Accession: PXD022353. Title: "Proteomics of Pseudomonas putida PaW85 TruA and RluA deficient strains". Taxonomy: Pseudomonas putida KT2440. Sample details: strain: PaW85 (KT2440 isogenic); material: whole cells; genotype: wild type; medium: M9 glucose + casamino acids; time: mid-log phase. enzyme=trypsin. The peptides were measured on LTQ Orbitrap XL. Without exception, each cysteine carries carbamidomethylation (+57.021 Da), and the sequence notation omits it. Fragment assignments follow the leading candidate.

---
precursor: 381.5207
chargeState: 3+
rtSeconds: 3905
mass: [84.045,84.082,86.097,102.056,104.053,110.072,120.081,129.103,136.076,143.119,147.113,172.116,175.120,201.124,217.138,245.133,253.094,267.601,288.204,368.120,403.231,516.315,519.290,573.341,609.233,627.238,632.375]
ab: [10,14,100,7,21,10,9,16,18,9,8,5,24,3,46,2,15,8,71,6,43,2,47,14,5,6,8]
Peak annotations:
175.120,y1 +R
288.204,y2 +I
403.231,y3 +D
516.315,y4 +L
573.341,y5 +G
253.094,b2 +DH
368.120,b3 +D
627.238,b6 +TTG
609.233,b6-H2O
86.097,Imm-L/I
110.072,Imm-H
Putative peptide: DHDTTGLDIR - 99%
Modifications: none
Formula: C46H75N15O19
Theoretical neutral mass: 1141.5364 Da
Precursor mass error: +3.4 ppm
Matched intensity: 56%
Cleavages seen: 7 of 9
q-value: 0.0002
Source protein: Isocitrate dehydrogenase [NADP] (idh, Q88FS1)
Residues: 509-518
Observed mass: 1141.540 Da
Order not fixed by the main ion series: D1-H2